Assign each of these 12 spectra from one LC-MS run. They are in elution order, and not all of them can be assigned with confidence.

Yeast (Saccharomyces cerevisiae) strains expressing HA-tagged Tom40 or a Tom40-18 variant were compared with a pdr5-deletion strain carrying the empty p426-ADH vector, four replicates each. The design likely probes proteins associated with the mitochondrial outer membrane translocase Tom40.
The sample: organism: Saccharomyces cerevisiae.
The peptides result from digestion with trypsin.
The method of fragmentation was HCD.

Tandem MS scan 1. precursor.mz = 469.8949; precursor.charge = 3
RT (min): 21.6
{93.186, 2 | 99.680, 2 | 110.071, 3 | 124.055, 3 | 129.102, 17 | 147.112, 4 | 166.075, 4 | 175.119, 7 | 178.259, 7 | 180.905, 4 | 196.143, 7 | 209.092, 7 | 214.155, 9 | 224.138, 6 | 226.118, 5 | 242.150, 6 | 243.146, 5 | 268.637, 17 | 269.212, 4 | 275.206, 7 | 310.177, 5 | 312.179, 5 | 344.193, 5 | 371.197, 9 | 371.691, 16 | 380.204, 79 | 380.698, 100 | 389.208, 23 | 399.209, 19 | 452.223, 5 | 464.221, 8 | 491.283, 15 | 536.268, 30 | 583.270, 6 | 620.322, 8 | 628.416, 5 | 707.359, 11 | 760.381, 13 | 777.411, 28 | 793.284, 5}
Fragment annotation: 147.11 (y1 +K), 275.21 (y2 +K), 491.28 (y4 +SE), 620.32 (y5 +E), 707.36 (y6 +S), 583.27 (y10++), 243.15 (b2 +NK), 344.19 (b3 +T), 129.10 (y1-H2O), 226.12 (b2-NH3), 464.22 (p-NH3+++)
Sequences that fit:
1. NKTENNSESEKK (90%)
Mods: none | Mass error: -0.6 ppm

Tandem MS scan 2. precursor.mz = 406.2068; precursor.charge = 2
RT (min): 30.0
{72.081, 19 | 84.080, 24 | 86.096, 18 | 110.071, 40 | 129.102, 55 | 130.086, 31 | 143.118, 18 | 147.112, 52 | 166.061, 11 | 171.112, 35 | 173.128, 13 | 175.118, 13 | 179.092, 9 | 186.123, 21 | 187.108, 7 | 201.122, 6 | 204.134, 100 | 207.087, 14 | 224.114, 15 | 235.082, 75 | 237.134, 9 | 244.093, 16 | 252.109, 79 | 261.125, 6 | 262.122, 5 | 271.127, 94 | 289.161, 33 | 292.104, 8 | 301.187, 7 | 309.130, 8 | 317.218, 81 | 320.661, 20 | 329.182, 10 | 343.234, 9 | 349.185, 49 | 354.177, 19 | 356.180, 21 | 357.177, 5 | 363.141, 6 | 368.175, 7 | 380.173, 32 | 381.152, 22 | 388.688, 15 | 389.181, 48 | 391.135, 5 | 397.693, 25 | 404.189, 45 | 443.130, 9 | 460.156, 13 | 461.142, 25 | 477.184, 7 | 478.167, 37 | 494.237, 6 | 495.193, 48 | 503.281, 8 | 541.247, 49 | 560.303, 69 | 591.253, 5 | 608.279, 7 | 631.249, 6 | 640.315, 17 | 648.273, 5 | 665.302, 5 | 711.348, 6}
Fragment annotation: 147.11 (y1 +K), 204.13 (y2 +G), 317.22 (y3 +I), 503.28 (y5 +AD), 560.30 (y6 +G), 349.19 (y7++ +H), 252.11 (b2 +NH), 309.13 (b3 +G), 495.19 (b5 +AD), 608.28 (b6 +I), 665.30 (b7 +G), 129.10 (y1-H2O), 130.09 (y1-NH3), 186.12 (y2-H2O), 187.11 (y2-NH3), 235.08 (b2-NH3), 292.10 (b3-NH3), 363.14 (b4-NH3), 477.18 (b5-H2O), 478.17 (b5-NH3), 591.25 (b6-NH3), 648.27 (b7-NH3), 224.11 (a2), 397.69 (p-NH3++), 143.12 (int IG-CO), 171.11 (int IG), 244.09 (int GAD), 357.18 (int GADI), 381.15 (int HGAD), 84.08 (imm K-NH3), 86.10 (imm L/I), 110.07 (imm H)
Sequences that fit:
1. NHGADIGK (99%)
Mods: none | Mass error: +0.8 ppm

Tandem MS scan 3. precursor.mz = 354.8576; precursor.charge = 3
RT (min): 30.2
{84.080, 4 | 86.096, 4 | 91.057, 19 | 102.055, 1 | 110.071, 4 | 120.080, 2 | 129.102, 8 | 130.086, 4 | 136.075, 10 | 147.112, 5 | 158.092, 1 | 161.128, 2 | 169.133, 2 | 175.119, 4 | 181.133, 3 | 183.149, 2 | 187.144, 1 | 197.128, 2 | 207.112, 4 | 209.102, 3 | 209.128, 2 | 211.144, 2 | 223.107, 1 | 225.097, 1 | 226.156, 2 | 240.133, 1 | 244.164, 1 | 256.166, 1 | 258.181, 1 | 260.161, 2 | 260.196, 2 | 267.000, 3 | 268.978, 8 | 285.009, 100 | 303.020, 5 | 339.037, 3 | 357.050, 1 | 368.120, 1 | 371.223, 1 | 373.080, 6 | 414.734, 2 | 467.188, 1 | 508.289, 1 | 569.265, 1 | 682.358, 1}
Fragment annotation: 147.11 (y1 +K), 260.20 (y2 +L), 371.22 (y6++), 414.73 (y7++ +S), 129.10 (y1-H2O), 130.09 (y1-NH3), 207.11 (a2), 84.08 (imm K-NH3), 86.10 (imm L/I), 102.06 (imm E), 110.07 (imm H), 136.08 (imm Y)
Sequences that fit:
1. AYSSHKELK (90%)
Mods: none | Mass error: +0.4 ppm

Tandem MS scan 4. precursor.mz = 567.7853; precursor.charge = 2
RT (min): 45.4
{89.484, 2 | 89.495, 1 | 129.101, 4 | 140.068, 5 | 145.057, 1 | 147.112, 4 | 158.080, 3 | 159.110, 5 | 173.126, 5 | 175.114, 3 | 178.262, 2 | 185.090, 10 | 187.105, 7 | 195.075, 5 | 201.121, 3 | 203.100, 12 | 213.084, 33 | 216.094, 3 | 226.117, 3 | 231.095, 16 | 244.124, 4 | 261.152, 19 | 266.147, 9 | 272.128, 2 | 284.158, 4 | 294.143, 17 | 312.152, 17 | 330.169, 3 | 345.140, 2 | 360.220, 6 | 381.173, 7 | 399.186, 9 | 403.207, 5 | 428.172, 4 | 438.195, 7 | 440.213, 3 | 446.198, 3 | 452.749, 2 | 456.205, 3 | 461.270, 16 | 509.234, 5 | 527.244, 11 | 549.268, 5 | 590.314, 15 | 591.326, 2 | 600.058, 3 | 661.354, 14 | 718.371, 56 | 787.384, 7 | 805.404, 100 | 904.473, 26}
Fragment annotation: 147.11 (y1 +K), 261.15 (y2 +N), 360.22 (y3 +V), 461.27 (y4 +T), 590.31 (y5 +E), 661.35 (y6 +A), 718.37 (y7 +G), 805.40 (y8 +S), 403.21 (y8++), 904.47 (y9 +V), 452.75 (y9++), 231.10 (b2 +ET), 330.17 (b3 +V), 129.10 (y1-H2O), 244.12 (y2-NH3), 787.38 (y8-H2O), 213.08 (b2-H2O), 312.15 (b3-H2O), 399.19 (b4-H2O), 456.21 (b5-H2O), 527.24 (b6-H2O), 203.10 (a2), 201.12 (int TV), 345.14 (int SGAE)
Sequences that fit:
1. ETVSGAETVNK (99%)
Mods: none | Mass error: -0.3 ppm

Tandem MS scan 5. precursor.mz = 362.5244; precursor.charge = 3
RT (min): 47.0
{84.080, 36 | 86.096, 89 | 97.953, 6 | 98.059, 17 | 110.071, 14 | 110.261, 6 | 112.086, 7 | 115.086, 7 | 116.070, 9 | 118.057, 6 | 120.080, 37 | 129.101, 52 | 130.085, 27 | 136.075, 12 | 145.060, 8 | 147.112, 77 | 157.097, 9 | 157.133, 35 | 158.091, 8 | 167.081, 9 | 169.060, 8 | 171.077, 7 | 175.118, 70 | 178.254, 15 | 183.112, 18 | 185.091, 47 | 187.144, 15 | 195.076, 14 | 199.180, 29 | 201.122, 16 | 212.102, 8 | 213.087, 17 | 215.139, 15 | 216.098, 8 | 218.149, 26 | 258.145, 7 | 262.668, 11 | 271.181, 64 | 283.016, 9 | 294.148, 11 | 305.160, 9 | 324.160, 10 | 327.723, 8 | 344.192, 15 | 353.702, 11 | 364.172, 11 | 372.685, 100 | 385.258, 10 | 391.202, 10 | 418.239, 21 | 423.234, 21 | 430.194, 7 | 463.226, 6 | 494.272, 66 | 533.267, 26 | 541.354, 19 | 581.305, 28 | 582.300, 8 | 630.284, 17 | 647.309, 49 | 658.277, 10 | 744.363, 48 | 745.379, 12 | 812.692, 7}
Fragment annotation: 175.12 (y1 +R), 418.24 (y3 +KD), 533.27 (y4 +D), 647.31 (y5 +N), 324.16 (y5++), 744.36 (y6 +P), 372.69 (y6++), 430.19 (y7++ +D), 158.09 (y1-NH3), 630.28 (y5-NH3), 364.17 (y6-NH3++), 199.18 (a2), 84.08 (imm K-NH3), 86.10 (imm L/I), 112.09 (imm R-NH3)
Sequences that fit:
1. LLDPNDKDR (99%)
Mods: none | Mass error: +0.1 ppm

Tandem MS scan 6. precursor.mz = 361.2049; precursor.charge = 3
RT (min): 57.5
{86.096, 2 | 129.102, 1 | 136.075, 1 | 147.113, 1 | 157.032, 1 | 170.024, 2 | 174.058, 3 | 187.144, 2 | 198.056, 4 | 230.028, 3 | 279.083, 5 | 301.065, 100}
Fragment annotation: 147.11 (y1 +K), 129.10 (y1-H2O), 86.10 (imm L/I)
Sequences that fit:
1. LQQISDHLK (60%)
2. another sequence or form (40%)

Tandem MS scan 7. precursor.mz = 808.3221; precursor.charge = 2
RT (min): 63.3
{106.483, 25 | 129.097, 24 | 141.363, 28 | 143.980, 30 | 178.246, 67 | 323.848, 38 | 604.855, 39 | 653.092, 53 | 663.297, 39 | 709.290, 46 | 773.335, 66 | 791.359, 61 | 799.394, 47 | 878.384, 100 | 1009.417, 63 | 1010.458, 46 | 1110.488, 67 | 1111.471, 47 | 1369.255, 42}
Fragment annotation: 663.30 (y5), 791.36 (y6 +Q), 878.38 (y7 +S), 1110.49 (y9 +TM)
Sequences that fit:
1. SEDC[+71.0371]TMSQNESWK (90%)

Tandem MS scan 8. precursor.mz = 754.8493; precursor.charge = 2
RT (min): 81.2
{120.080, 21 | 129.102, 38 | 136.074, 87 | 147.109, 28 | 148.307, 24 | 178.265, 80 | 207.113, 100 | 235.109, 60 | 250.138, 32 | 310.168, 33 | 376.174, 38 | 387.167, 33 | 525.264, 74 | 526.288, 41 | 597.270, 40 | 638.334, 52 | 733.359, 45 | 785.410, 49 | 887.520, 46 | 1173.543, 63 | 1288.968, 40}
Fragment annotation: 525.26 (y4), 785.41 (y6 +FL), 1173.54 (y10), 235.11 (b2 +AY), 129.10 (y1-H2O), 207.11 (a2), 120.08 (imm F), 136.07 (imm Y)
Sequences that fit:
1. AYTGSDEFLSQYK (90%)
Mods: none | Mass error: +0.6 ppm

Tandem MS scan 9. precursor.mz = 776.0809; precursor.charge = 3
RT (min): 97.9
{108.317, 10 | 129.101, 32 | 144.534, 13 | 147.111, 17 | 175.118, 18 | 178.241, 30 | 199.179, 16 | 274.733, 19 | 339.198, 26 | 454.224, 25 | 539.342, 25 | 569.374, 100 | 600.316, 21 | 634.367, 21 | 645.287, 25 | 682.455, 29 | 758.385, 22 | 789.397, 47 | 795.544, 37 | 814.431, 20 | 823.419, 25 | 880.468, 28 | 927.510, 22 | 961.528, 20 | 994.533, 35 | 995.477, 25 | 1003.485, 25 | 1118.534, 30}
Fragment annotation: 175.12 (y1 +R), 569.37 (y5), 682.46 (y6 +L), 795.54 (y7 +L), 880.47 (y15++), 994.53 (y17++ +DL), 339.20 (b3 +[Gln->pyro-Glu]-QKV), 454.22 (b4 +D), 814.43 (y14-H2O++)
Sequences that fit:
1. [Gln->pyro-Glu]-QKVDLNEGYEEDKLLPLALR (90%)
Mods: cyclisation to pyroglutamate on the N-terminus | Mass error: -0.3 ppm

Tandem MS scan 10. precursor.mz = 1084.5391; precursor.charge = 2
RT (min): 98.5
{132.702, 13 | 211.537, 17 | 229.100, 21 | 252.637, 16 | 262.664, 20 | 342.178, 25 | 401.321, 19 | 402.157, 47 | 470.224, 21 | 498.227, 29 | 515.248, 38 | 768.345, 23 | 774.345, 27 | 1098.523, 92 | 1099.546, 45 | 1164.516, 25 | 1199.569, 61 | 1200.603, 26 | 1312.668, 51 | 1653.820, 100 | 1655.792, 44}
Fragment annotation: 774.35 (y7), 1098.52 (y10 +PNI), 1199.57 (y11 +T), 1312.67 (y12 +L), 1653.82 (y15 +PMI), 402.16 (b4), 515.25 (b5 +L), 498.23 (b5-NH3), 229.10 (int PM)
Sequences that fit:
1. TGNELPMILTPNIC[+71.0371]GPDPSK (45%)
2. TGNELPMILTPNLC[+71.0371]GPDPSK (45%)
I/L variants: identical fragment masses.

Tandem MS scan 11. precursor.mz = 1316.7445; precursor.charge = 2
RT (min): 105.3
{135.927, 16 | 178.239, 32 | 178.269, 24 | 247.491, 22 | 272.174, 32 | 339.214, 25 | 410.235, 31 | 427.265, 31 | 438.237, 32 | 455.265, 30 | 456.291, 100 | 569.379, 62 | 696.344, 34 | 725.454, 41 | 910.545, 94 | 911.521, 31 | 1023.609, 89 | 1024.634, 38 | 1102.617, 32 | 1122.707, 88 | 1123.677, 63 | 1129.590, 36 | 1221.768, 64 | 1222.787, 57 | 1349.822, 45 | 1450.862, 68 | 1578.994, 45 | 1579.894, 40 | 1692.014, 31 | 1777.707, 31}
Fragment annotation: 456.29 (y4), 569.38 (y5 +L), 725.45 (y7 +GV), 910.55 (y9 +NA), 1122.71 (y11 +VI), 1221.77 (y12 +V), 1349.82 (y13 +Q), 1450.86 (y14 +T), 1692.01 (y16 +LQ), 455.27 (b5), 438.24 (b5-NH3), 427.27 (a5)
Sequences that fit:
1. AVGNIVTGNDLQTQVVINAGVLPALR (90%)
Mods: none | Mass error: +1.4 ppm

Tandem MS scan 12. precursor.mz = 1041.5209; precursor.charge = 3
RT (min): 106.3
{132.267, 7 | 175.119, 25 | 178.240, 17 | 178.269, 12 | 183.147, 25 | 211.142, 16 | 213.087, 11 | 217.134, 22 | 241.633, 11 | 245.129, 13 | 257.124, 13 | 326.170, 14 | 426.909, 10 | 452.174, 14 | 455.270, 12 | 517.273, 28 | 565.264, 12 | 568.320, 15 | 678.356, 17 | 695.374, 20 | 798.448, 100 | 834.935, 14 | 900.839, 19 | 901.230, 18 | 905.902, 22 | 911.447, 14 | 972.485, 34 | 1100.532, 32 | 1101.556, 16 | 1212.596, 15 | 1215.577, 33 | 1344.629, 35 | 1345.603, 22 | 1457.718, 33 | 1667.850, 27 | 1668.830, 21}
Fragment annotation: 175.12 (y1 +R), 517.27 (y4 +NLD), 798.45 (y7 +PAL), 972.49 (y8 +C[+71.0371]), 1100.53 (y9 +Q), 1215.58 (y10 +D), 1344.63 (y11 +E), 1457.72 (y12 +L), 1667.85 (y14 +PI), 257.12 (b2 +QQ), 695.37 (b6), 911.45 (b8 +SE), 452.17 (b4-NH3), 565.26 (b5-NH3), 678.36 (b6-NH3), 183.15 (int PI-CO), 211.14 (int PI), 213.09 (int PD), 217.13 (int PF-CO), 245.13 (int PF), 326.17 (int PDL)
Sequences that fit:
1. QQPDLLSEQTAPFPILEDQC[+71.0371]PALNLDR (90%)